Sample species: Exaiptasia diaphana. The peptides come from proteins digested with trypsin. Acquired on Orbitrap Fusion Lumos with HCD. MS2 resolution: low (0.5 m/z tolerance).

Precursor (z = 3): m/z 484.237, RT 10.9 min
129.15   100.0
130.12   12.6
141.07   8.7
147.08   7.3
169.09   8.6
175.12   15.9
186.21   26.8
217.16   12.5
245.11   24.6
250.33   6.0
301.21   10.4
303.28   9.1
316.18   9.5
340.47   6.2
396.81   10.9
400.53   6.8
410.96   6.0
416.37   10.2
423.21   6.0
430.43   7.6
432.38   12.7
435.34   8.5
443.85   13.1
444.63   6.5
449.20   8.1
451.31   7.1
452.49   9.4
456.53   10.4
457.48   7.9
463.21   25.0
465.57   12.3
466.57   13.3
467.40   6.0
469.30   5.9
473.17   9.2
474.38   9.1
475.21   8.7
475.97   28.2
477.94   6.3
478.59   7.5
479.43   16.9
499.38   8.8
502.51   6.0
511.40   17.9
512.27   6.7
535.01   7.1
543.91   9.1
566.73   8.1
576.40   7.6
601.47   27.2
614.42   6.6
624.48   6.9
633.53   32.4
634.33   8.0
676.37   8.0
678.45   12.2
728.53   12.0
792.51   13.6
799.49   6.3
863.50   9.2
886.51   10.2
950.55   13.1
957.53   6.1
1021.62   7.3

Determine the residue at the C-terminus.
Arginine (R).

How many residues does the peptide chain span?
13 residues long.

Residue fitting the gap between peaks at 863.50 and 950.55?
Difference 87.05, in line with serine (S) (residue mass 87.03).

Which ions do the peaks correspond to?
y1 +R = 175.12 | y2 +K = 303.28 | y3 +L = 416.37 | y5 +DM[Oxidation] = 678.45 | y6 +N = 792.51 | y6²⁺ = 396.81 | y7 +A = 863.50 | y7²⁺ = 432.38 | y8 +S = 950.55 | y8²⁺ = 475.97 | y9 +A = 1021.62 | y9²⁺ = 511.40 | y11²⁺ +DE = 633.53 | y12³⁺ +K = 465.57 | b2 +GK = 186.21 | b3 +D = 301.21 | y9-H2O²⁺ = 502.51 | y11-H2O²⁺ = 624.48

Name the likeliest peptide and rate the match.
GKDEASANDM[Oxidation]LKR (very high)

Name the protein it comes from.
Spectrin beta chain (A0A913X4F3), residues 1666 to 1678; number of other genes with the same peptide: 1.

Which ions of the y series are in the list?
y1, y2, y3, y5, y6, y7, y8, y9, y11 and y12.